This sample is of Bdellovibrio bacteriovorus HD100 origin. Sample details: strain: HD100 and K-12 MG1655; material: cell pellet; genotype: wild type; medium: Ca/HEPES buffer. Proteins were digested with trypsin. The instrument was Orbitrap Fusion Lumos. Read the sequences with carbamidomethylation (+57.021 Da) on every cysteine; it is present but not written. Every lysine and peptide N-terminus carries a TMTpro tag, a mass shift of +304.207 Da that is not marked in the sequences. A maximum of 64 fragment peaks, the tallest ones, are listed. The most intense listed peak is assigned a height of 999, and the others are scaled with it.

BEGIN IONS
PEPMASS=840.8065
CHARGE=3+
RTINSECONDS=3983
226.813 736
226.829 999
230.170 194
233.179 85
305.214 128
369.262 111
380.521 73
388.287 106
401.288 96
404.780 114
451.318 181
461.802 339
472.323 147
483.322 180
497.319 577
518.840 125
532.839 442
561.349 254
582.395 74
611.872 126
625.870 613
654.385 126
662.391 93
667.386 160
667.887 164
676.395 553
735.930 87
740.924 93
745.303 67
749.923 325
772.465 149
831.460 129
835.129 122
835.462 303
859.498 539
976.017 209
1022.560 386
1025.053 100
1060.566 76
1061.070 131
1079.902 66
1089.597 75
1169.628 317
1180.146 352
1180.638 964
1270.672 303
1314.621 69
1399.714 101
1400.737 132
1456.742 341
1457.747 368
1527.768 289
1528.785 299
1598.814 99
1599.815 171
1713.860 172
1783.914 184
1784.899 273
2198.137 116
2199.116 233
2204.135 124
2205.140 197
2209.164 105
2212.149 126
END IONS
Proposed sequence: KANAAGETFYSSNVALIR
Posterior probability: 0.99
Molecular formula: C100[13C]14H184N26[15N]4O33
Precursor mass error: -0.7 ppm
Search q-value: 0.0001
Source protein: Aspartate aminotransferase (B9G79_11495, A0A1Z3N9M2)
Taxon: Bdellovibrio bacteriovorus
Measured neutral mass: 2519.398 Da
Residues whose order the peaks leave open: S12-V14, L16-R18
Assignments: y(3)+ +LIR = 401.288; y(4)+ +A = 472.323; y(7)+ +SNV = 772.465; y(8)+ +S = 859.498; y(9)+ +Y = 1022.560; y(10)+ +F = 1169.628; y(11)+ +T = 1270.672; y(12)+ +E = 1399.714; y(13)+ +G = 1456.742; y(14)+ +A = 1527.768; y(15)+ +A = 1598.814; b(1)++ +K = 369.262; b(2)++ +A = 404.780; b(3)++ +N = 461.802; b(4)++ +A = 497.319; b(5)++ +A = 532.839; b(6)++ +G = 561.349; b(7)++ +E = 625.870; b(8)++ +T = 676.395; b(9)++ +F = 749.923; b(10)++ +Y = 831.460; b(14)++ = 1025.053; b(15)++ +A = 1060.566; b(8)-H2O++ = 667.386; b(8)-NH3++ = 667.887; b(9)-H2O++ = 740.924; precursor-NH3+++ = 835.129; whole tag = 305.214; precursor-NH3+++ M+1 = 835.462; b(15)++ M+1 = 1061.070; y(13)+ M+1 = 1457.747; y(15)+ M+1 = 1599.815